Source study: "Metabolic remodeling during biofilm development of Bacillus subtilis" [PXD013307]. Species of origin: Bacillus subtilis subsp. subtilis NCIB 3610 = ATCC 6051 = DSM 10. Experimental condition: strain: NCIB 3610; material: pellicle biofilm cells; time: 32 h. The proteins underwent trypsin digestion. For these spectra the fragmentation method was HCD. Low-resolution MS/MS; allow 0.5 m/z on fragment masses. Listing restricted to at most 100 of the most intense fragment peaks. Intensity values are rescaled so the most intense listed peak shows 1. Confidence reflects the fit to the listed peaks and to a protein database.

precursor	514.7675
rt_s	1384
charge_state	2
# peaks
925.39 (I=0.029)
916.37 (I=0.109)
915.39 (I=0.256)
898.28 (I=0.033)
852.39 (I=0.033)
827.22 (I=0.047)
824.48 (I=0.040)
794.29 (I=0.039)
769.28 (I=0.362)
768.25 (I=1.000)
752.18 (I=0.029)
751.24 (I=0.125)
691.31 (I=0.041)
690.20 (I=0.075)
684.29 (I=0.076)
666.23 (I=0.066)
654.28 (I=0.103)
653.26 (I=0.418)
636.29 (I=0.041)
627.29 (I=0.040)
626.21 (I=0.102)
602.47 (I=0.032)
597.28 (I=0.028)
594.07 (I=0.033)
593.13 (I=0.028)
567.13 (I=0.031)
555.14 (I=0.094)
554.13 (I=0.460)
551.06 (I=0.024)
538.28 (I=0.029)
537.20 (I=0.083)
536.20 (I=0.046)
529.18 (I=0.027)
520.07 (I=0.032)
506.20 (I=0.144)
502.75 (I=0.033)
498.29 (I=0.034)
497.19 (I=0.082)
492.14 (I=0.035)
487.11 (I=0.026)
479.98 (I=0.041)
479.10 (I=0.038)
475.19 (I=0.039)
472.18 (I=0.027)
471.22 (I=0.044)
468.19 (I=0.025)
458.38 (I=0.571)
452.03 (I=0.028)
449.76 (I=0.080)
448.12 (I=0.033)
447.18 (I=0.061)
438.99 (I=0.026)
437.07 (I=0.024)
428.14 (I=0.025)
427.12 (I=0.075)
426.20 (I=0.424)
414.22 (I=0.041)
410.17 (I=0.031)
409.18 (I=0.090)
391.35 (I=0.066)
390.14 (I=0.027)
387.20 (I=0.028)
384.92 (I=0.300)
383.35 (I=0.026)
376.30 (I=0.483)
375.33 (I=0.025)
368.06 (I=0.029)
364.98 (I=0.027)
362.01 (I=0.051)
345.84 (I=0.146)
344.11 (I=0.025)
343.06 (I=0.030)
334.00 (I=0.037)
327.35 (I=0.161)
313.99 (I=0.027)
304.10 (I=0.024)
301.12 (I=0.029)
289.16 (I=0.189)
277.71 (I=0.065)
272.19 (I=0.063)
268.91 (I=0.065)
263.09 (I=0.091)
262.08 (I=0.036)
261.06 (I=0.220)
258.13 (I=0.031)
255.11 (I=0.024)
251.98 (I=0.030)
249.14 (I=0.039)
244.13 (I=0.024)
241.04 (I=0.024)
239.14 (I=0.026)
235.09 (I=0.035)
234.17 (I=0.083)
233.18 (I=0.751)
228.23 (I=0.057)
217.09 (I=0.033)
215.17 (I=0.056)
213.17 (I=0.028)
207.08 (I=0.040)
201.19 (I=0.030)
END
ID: LFDVQHNR
Confidence: 99%
PTMs: none | Formula: C45H69N15O13 | Theoretical neutral mass: 1027.5199 Da | Error: +0.5 ppm | Share of listed intensity explained: 67% | Cleavages seen: 6 of 7 | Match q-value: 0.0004 | Protein: Uncharacterized protein YpzJ (ypzJ, C0H447) | Protein positions: 29-36 | Protein's organism: Bacillus subtilis | Order taken from the database: N7-R8
Fragment assignments:
y2: 289.16
y3: 426.20
y4: 554.13
y5: 653.26
y5^2: 327.35
y6: 768.25
y6^2: 384.92
y7: 915.39
y7^2: 458.38
b2: 261.06
b3: 376.30
b4: 475.19
y3-NH3: 409.18
y4-NH3: 537.20
y5-NH3: 636.29
y6-NH3: 751.24
a2: 233.18
y3-NH3 iso1: 410.17
y3 iso1: 427.12
y4-NH3 iso1: 538.28
y4 iso1: 555.14
y5 iso1: 654.28
y6-NH3 iso1: 752.18
y6 iso1: 769.28
y7 iso1: 916.37